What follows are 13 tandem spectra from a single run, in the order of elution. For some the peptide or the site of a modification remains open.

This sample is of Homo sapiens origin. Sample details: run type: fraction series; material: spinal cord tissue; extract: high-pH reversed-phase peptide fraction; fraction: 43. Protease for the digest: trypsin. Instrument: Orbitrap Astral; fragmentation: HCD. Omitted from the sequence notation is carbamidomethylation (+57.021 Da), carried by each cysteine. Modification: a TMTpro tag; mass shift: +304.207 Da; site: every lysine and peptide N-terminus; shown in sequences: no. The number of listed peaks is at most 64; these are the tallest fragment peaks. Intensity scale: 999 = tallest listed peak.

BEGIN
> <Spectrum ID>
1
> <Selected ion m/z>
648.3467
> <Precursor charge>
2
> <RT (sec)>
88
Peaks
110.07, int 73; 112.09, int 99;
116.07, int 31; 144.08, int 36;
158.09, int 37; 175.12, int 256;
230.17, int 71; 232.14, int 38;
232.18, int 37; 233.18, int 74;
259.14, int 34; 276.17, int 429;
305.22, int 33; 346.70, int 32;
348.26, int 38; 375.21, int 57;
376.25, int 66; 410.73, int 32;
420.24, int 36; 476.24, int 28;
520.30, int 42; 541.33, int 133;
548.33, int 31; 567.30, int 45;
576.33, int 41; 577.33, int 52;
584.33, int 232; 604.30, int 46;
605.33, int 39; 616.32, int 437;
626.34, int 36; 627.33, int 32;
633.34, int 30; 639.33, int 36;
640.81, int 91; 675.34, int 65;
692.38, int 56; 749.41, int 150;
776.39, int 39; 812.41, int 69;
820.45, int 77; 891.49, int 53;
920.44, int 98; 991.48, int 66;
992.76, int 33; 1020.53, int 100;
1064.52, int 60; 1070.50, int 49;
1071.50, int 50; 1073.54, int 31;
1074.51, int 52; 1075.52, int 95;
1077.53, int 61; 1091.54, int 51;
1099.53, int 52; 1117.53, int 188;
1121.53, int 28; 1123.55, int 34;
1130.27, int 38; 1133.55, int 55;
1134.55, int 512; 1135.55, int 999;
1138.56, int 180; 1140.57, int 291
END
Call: AGSTAGAAETR
Confidence: 99%
Mods: only the fixed ones | Protein match: Paralemmin-1 (PALM, O75781) | Residues: 247-257 | Species: Homo sapiens | Peptide ends: one end was not made by the enzyme
Marked peaks: 112.09 -> R-NH3 immonium, 158.09 -> y1-NH3, 175.12 -> y1, 259.14 -> y2-NH3, 276.17 -> y2, 348.26 -> a1, 376.25 -> b1, 476.24 -> y4, 520.30 -> b3, 604.30 -> y6, 639.33 -> precursor-H2O^2+, 675.34 -> y7, 692.38 -> b5, 749.41 -> b6, 776.39 -> y8, 820.45 -> b7, 891.49 -> b8, 920.44 -> y10, 1020.53 -> b9

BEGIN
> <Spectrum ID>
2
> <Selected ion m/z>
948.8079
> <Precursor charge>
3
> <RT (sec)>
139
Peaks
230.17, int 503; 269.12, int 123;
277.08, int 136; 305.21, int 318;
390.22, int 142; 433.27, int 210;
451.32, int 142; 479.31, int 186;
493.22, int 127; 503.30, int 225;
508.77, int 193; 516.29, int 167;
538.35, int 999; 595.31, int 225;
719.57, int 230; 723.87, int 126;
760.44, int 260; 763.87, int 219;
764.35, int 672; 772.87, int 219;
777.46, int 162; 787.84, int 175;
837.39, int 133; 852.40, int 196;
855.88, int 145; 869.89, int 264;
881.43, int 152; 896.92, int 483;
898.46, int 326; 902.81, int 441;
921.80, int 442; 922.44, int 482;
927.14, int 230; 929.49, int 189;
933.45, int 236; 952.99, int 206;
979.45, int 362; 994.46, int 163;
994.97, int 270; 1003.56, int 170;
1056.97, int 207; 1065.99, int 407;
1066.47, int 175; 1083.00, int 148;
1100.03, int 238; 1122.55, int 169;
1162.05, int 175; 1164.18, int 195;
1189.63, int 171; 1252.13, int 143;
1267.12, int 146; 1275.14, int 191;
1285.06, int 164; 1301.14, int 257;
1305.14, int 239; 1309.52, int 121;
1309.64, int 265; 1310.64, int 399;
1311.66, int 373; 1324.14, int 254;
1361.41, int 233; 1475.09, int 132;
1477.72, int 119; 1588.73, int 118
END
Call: QAQQDRDEM(ox)ADEVANGNLSK with an M+1 precursor
Confidence: 40%
Marked peaks: 305.21 -> whole tag, 433.27 -> b1, 451.32 -> y1, 516.29 -> b6^2+, 538.35 -> y2, 760.44 -> b4, 927.14 -> precursor-CH4SO^3+, 1162.05 -> y18-NH3^2+

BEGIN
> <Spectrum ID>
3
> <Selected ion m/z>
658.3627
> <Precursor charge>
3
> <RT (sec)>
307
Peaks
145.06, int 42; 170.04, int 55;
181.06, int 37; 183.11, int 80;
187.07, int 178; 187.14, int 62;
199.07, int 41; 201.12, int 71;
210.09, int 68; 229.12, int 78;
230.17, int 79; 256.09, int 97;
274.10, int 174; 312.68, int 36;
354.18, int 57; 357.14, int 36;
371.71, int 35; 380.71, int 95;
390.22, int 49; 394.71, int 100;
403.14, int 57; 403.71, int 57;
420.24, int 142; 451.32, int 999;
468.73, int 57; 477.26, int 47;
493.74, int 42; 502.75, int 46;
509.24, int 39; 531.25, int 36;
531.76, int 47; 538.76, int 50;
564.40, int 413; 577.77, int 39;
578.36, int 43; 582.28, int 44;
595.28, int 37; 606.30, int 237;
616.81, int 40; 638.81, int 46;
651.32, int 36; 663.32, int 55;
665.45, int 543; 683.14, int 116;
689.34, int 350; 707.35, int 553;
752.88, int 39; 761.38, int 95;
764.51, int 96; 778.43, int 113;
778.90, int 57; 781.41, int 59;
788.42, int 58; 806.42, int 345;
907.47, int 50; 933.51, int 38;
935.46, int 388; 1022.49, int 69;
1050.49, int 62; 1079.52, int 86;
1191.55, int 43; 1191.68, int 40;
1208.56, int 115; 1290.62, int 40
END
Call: DGETVESGEVTIK with an M+1 precursor
Confidence: 99%
Mods: only the fixed ones | Protein match: Sulfite oxidase, mitochondrial (SUOX, P51687) | Residues: 434-446 | Species: Homo sapiens
Marked peaks: 145.06 -> int. SG, 183.11 -> int. TV-H2O, 187.07 -> int. GE, 201.12 -> int. TV, 229.12 -> int. VE, 256.09 -> int. ESG-H2O, 274.10 -> int. ESG, 403.14 -> int. ESGE, 420.24 -> b1, 451.32 -> y1, 477.26 -> b2, 564.40 -> y2, 606.30 -> b3, 665.45 -> y3, 689.34 -> b4-H2O, 707.35 -> b4, 764.51 -> y4, 778.43 -> a5, 806.42 -> b5, 907.47 -> a6, 935.46 -> b6, 1022.49 -> b7, 1079.52 -> b8, 1208.56 -> b9

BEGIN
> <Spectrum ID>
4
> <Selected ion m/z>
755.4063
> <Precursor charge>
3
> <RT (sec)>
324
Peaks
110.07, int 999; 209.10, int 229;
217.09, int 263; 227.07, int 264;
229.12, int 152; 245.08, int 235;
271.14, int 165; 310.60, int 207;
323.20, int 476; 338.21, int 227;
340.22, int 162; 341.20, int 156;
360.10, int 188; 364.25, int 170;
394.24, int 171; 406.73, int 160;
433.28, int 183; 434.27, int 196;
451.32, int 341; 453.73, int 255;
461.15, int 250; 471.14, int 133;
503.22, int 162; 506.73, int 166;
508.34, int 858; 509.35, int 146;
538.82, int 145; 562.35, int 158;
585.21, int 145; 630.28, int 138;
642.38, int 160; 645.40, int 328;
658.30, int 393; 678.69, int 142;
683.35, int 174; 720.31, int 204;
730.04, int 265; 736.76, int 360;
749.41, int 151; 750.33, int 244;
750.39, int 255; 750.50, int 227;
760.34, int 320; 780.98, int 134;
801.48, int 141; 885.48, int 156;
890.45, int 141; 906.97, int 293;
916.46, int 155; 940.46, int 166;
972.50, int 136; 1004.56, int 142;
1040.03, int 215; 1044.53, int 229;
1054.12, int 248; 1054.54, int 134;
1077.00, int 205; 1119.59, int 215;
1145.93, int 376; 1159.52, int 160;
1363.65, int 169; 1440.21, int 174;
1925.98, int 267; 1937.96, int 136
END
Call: QLEEVTDEDIAAHGK with an M+1 precursor
Confidence: 99%
Mods: only the fixed ones | Protein match: Versican core protein (VCAN, P13611) | Residues: 864-878 | Species: Homo sapiens
Marked peaks: 110.07 -> H immonium, 323.20 -> y3^2+, 394.24 -> y5^2+, 433.28 -> b1, 451.32 -> y1, 461.15 -> int. TDED, 508.34 -> y2, 645.40 -> y3, 749.41 -> precursor-NH3^3+, 906.97 -> b14^2+, 1004.56 -> b6, 1119.59 -> b7, 1363.65 -> b9

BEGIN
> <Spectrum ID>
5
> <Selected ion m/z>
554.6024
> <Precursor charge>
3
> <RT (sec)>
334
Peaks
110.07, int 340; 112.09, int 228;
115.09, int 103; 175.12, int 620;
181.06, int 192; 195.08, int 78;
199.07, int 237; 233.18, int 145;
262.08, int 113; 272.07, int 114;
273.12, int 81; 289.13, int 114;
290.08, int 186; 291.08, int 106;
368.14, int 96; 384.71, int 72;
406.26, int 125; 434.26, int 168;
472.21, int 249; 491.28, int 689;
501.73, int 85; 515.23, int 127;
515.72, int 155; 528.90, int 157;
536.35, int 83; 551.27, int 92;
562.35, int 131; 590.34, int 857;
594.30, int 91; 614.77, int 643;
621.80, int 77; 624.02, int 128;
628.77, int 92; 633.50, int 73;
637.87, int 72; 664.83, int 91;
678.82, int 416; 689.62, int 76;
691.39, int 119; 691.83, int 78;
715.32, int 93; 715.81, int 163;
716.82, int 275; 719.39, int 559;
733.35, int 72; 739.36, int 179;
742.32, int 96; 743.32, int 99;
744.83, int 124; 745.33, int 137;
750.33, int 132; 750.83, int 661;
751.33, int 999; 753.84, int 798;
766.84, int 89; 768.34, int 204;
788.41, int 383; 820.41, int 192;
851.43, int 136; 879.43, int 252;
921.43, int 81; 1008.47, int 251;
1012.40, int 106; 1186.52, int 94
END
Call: EGVECEVINMR + a sodium ion in place of a proton (+21.982 Da) (site open)
Confidence: 90%
Protein match: Pyruvate dehydrogenase E1 component subunit beta, mitochondrial (PDHB, P11177) | Residues: 259-269 | Species: Homo sapiens
Marked peaks: 112.09 -> R-NH3 immonium, 175.12 -> y1, 289.13 -> y2-NH3, 406.26 -> a1, 434.26 -> b1, 472.21 -> y7^2+, 491.28 -> b2, 562.35 -> a3, 590.34 -> b3, 614.77 -> y10^2+, 719.39 -> b4, 851.43 -> a5, 879.43 -> b5

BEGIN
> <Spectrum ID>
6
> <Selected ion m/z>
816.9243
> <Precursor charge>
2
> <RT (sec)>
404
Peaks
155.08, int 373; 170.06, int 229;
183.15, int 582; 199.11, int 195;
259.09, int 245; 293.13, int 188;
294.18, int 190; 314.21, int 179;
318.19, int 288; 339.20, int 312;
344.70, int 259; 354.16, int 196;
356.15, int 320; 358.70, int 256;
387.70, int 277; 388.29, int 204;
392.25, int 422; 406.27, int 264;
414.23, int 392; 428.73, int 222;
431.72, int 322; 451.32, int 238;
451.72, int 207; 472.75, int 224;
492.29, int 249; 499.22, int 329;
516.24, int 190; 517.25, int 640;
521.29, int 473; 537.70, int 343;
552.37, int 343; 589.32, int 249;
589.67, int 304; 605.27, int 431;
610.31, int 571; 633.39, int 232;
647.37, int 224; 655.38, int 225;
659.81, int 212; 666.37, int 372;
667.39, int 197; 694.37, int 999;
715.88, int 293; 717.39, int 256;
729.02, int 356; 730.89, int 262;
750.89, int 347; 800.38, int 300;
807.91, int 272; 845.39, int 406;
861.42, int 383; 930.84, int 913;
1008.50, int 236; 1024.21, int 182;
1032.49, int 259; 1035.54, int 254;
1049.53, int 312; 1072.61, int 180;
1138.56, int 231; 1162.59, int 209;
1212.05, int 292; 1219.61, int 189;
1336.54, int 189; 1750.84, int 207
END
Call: SNTSPEELGPLAN
Confidence: 55%
Marked peaks: 392.25 -> b1, 414.23 -> y4, 589.32 -> b3-H2O, 666.37 -> a4, 694.37 -> b4, 807.91 -> precursor-H2O^2+, 1008.50 -> y10-H2O, 1032.49 -> b7-NH3, 1162.59 -> b8, 1219.61 -> b9

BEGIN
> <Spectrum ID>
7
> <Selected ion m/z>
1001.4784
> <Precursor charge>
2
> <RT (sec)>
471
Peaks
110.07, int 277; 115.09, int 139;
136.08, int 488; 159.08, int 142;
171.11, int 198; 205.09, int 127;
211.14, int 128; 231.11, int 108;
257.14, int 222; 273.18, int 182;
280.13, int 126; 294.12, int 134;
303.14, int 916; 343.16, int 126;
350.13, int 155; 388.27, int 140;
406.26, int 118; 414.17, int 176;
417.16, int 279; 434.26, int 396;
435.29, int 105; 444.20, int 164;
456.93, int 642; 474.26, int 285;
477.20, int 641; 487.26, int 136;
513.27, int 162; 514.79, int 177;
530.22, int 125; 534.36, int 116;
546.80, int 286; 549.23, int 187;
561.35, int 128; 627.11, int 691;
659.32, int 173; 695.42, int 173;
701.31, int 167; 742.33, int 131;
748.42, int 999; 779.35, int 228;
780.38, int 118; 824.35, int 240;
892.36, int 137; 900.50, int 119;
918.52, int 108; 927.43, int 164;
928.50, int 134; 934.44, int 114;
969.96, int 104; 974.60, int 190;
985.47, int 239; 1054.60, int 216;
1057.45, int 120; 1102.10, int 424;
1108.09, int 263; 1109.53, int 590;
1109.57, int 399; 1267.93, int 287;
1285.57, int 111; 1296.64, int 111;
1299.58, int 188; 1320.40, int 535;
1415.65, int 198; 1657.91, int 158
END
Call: GTVGEPTYDAEFQHF
Confidence: 30%
Marked peaks: 110.07 -> H immonium, 136.08 -> Y immonium, 303.14 -> y2, 350.13 -> int. YDA, 414.17 -> y3-NH3, 435.29 -> a2, 477.20 -> int. PTYD, 534.36 -> a3, 748.42 -> b5, 928.50 -> b7-H2O, 1109.57 -> b8

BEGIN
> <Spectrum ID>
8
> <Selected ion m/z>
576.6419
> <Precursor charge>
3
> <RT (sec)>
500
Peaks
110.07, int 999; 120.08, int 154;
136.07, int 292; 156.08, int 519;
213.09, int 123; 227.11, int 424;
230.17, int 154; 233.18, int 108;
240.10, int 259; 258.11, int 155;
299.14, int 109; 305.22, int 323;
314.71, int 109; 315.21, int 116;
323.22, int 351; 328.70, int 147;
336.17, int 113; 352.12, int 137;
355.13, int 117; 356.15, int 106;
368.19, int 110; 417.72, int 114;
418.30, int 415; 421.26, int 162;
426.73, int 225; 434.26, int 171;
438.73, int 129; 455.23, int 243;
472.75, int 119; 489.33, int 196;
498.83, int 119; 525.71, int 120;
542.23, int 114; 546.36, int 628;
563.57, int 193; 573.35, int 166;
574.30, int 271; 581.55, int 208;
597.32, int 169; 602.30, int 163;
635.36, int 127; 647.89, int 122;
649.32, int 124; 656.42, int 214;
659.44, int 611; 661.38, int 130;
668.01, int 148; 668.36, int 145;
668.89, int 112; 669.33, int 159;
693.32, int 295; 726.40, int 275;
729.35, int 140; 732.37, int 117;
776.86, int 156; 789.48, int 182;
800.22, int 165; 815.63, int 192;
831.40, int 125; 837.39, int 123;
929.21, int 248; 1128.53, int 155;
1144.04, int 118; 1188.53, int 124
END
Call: IAGLEQEDLVEAH
Confidence: 99%
Mods: only the fixed ones | Protein match: NAD-dependent protein deacetylase sirtuin-2 (SIRT2, Q8IXJ6) | Residues: 175-187 | Species: Homo sapiens | Peptide ends: one end was not made by the enzyme
Marked peaks: 110.07 -> H immonium, 156.08 -> y1, 227.11 -> y2, 356.15 -> y3, 418.30 -> b1, 455.23 -> y4, 489.33 -> b2, 546.36 -> b3, 659.44 -> b4

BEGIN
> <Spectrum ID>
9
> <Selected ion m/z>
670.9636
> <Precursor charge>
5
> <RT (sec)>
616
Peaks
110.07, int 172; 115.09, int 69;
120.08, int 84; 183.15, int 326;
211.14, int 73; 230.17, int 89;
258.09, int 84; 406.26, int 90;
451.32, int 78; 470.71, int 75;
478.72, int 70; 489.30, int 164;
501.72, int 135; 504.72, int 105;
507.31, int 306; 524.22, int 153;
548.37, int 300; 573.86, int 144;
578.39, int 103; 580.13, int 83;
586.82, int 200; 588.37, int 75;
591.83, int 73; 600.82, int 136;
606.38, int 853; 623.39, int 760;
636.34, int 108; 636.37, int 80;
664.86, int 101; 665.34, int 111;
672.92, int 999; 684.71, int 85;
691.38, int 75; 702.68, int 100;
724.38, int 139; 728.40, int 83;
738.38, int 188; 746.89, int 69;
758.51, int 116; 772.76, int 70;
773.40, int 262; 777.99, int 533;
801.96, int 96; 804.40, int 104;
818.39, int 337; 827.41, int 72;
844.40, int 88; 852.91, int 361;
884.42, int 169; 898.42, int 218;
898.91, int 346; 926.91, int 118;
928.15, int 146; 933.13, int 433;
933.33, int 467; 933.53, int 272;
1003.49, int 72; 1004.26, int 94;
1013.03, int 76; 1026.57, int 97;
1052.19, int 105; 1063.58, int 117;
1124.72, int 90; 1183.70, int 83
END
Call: TTVPCVTHAGFCCPLVVTMRPIPK with an M+1 precursor
Confidence: 99%
Mods: only the fixed ones | Protein match: D-glutamate cyclase, mitochondrial (DGLUCY, Q7Z3D6) | Residues: 148-171 | Species: Homo sapiens
Marked peaks: 110.07 -> H immonium, 120.08 -> F immonium, 183.15 -> int. PL-CO, 211.14 -> int. PL, 258.09 -> int. PC, 406.26 -> b1, 451.32 -> y1, 489.30 -> b2-H2O, 507.31 -> b2, 548.37 -> y2, 573.86 -> y7^2+, 578.39 -> a3, 588.37 -> b3-H2O, 600.82 -> b8^2+, 606.38 -> b3, 623.39 -> y8^2+, 636.34 -> b9^2+, 664.86 -> b10^2+, 672.92 -> y9^2+, 738.38 -> b11^2+, 758.51 -> y4, 777.99 -> y11^2+, 818.39 -> b12^2+, 898.42 -> b13^2+, 898.91 -> b13^2+ isotope, 1003.49 -> b15^2+, 1063.58 -> b7

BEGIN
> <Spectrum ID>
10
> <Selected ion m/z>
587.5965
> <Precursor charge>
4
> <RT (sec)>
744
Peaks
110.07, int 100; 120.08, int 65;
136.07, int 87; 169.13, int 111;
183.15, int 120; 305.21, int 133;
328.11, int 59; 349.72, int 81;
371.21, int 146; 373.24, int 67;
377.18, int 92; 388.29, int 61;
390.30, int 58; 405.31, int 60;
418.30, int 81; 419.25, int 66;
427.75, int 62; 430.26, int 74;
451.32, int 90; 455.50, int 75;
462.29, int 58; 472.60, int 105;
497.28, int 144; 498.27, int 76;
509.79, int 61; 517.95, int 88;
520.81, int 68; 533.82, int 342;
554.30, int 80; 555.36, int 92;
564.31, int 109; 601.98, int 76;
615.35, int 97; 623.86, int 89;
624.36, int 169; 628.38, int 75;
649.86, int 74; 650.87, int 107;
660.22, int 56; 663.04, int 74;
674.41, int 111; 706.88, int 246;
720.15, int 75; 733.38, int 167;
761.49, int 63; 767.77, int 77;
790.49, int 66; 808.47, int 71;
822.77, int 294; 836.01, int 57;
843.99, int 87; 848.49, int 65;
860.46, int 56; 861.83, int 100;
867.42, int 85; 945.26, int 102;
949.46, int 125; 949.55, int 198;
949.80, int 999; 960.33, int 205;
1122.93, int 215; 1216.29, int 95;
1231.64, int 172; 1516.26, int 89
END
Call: no peptide assigned

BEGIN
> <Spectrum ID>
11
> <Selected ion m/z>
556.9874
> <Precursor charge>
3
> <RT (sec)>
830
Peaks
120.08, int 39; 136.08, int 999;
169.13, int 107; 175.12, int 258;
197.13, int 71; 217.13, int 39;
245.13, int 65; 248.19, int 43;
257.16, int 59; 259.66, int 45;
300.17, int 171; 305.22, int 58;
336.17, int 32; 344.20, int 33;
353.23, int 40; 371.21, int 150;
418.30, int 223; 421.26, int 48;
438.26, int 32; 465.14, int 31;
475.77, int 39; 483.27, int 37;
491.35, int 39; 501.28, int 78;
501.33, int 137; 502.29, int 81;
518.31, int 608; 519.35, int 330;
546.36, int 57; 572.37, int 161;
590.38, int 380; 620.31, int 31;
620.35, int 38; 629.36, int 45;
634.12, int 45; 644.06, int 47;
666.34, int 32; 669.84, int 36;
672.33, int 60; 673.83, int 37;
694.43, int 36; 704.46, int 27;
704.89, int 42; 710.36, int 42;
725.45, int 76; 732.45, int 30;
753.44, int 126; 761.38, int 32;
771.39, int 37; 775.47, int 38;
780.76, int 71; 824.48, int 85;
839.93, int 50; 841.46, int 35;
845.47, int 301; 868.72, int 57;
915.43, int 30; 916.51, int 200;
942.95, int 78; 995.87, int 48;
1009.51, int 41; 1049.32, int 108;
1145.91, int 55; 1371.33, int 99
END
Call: LTAYAMT(-h2o)IPFVR
Confidence: 80%
Marked peaks: 120.08 -> F immonium, 136.08 -> Y immonium, 169.13 -> int. T(-h2o)I-CO, 175.12 -> y1, 197.13 -> int. T(-h2o)I, 217.13 -> int. PF-CO, 245.13 -> int. PF, 257.16 -> y2-NH3, 259.66 -> y4^2+, 305.22 -> whole tag, 344.20 -> int. PFV, 418.30 -> b1, 421.26 -> y3, 491.35 -> a2, 501.28 -> y4-NH3, 501.33 -> b2-H2O, 518.31 -> y4, 519.35 -> b2, 572.37 -> b3-H2O, 590.38 -> b3, 725.45 -> a4, 753.44 -> b4, 824.48 -> b5, 845.47 -> y7, 916.51 -> y8

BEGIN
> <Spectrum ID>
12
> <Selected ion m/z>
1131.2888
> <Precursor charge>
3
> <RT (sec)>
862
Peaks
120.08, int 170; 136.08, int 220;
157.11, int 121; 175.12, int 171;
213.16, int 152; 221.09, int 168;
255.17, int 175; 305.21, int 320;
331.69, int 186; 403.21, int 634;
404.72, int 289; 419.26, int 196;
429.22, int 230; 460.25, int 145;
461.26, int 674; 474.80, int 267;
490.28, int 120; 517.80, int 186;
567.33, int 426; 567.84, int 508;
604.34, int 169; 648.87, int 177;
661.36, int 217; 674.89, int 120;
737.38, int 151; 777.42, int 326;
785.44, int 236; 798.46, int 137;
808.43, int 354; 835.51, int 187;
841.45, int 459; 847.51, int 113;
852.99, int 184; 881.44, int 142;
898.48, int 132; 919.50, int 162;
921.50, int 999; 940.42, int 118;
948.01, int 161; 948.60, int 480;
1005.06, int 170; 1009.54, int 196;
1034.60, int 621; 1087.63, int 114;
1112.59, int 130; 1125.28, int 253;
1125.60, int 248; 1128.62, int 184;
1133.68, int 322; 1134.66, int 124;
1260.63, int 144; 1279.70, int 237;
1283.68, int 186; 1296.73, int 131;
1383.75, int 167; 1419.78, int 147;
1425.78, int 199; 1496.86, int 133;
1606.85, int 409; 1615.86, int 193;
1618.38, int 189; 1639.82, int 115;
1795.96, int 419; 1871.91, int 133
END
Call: NGQGFILVYSLVNQQSFQDIKPMR with an M+1 precursor
Confidence: 99%
Mods: only the fixed ones
Marked peaks: 120.08 -> F immonium, 136.08 -> Y immonium, 157.11 -> y1-H2O, 175.12 -> y1, 213.16 -> int. LV, 305.21 -> whole tag, 403.21 -> y3, 419.26 -> b1, 474.80 -> y5^2+, 604.34 -> b3, 661.36 -> b4, 777.42 -> y10^2+, 808.43 -> b5, 835.51 -> y4, 841.45 -> y11^2+, 898.48 -> y12^2+, 921.50 -> b6, 948.01 -> y13^2+, 948.60 -> y5, 1034.60 -> b7, 1125.28 -> precursor-NH3^3+, 1133.68 -> b8, 1279.70 -> b9-NH3, 1283.68 -> y19-NH3^2+, 1296.73 -> b9, 1383.75 -> b10, 1425.78 -> y9, 1496.86 -> b11, 1795.96 -> y12

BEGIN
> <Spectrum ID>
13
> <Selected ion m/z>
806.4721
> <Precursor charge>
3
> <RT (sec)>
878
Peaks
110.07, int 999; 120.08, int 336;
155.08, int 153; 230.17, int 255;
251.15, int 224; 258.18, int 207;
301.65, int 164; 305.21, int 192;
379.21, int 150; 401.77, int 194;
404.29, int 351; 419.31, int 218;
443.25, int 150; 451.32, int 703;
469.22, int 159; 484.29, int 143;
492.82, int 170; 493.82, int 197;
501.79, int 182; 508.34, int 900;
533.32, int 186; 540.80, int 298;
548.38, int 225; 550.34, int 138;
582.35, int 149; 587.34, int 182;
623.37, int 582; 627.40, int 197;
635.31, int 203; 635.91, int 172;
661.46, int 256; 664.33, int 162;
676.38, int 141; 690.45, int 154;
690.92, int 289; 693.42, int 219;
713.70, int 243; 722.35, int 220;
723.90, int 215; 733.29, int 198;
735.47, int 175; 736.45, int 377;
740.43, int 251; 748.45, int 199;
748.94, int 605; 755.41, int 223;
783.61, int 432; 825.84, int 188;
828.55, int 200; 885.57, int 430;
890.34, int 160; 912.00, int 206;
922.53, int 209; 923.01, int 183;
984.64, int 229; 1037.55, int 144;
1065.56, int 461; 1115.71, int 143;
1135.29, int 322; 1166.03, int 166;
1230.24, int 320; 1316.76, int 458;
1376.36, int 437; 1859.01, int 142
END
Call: VVSVLTVLHQDWLN(deam)GK
Confidence: 90%
Mods: deamidation on N14
Marked peaks: 110.07 -> H immonium, 305.21 -> whole tag, 379.21 -> int. LHQ, 404.29 -> b1, 451.32 -> y1, 508.34 -> y2, 623.37 -> y3, 690.92 -> b10^2+, 736.45 -> y4, 748.45 -> b11^2+, 885.57 -> b6-H2O, 922.53 -> y5, 984.64 -> b7-H2O, 1037.55 -> y6